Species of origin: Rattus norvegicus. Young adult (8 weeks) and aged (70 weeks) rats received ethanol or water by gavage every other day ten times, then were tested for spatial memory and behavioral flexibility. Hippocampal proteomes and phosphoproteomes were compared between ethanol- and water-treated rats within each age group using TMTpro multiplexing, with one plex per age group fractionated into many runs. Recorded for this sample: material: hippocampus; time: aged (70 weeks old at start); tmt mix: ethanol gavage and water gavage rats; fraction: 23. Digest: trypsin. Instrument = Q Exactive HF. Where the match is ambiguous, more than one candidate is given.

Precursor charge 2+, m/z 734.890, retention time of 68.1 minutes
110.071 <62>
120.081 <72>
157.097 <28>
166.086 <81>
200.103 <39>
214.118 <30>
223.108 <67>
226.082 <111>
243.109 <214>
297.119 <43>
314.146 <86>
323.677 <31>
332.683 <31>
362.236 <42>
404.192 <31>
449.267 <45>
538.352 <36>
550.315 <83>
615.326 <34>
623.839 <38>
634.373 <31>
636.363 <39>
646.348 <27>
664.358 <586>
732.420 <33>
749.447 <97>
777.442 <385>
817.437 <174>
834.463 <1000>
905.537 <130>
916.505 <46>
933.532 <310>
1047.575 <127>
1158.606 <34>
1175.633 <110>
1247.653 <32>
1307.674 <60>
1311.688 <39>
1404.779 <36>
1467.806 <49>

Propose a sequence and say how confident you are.
[TMTpro]-GSTNLGVNQAGF
Reliability: high

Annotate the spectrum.
m/z 120.081: imm(F)
m/z 157.097: int GV
m/z 166.086: y1
m/z 200.103: int QA
m/z 214.118: int VN
m/z 223.108: y2
m/z 243.109: int NQ
m/z 314.146: int NQA
m/z 362.236: b1
m/z 404.192: y4-H2O
m/z 449.267: b2
m/z 550.315: b3
m/z 636.363: a4
m/z 646.348: b4-H2O
m/z 664.358: b4
m/z 749.447: a5
m/z 777.442: b5
m/z 817.437: b6-NH3
m/z 834.463: b6
m/z 905.537: a7
m/z 916.505: b7-NH3
m/z 933.532: b7
m/z 1047.575: b8
m/z 1158.606: b9-NH3
m/z 1175.633: b9

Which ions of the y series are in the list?
y1 and y2.

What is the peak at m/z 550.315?
The peak at m/z 550.315 is assigned to b3, which represents the first 3 residues (GST), charge 1+.